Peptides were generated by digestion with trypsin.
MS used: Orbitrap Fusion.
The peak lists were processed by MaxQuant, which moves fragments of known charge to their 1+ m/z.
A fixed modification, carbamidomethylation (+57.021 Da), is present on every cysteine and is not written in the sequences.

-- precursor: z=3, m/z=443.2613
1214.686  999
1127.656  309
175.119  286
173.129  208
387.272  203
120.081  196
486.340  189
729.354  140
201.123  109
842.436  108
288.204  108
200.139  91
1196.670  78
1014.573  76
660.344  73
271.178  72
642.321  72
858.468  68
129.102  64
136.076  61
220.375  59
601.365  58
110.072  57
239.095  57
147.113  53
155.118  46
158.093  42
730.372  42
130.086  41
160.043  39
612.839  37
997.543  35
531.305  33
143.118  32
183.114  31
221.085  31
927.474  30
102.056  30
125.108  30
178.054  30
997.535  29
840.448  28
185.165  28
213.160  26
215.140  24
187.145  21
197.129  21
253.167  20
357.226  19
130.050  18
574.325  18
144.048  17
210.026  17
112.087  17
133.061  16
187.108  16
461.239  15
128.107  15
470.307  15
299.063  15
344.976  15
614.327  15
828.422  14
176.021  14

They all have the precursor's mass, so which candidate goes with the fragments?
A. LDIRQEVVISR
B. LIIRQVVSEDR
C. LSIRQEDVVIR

Answer: C
The counts of b and y ions that match are 2 for A, 2 for B and 12 for C.

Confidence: confident, 99%
Peaks accounted for: {"E immonium": 102.056, "R-NH3 immonium": 112.087, "y1-NH3": 158.093, "a2": 173.129, "y1": 175.119, "b2-H2O": 183.114, "int. VI-CO": 185.165, "b2": 201.123, "int. VI": 213.160, "y2-NH3": 271.178, "y2": 288.204, "int. SIR": 357.226, "y3": 387.272, "b4": 470.307, "y4": 486.340, "y5": 601.365, "b7": 842.436, "y7": 858.468, "y8-NH3": 997.543, "y8": 1014.573, "y9": 1127.656, "y10-H2O": 1196.670, "y10": 1214.686}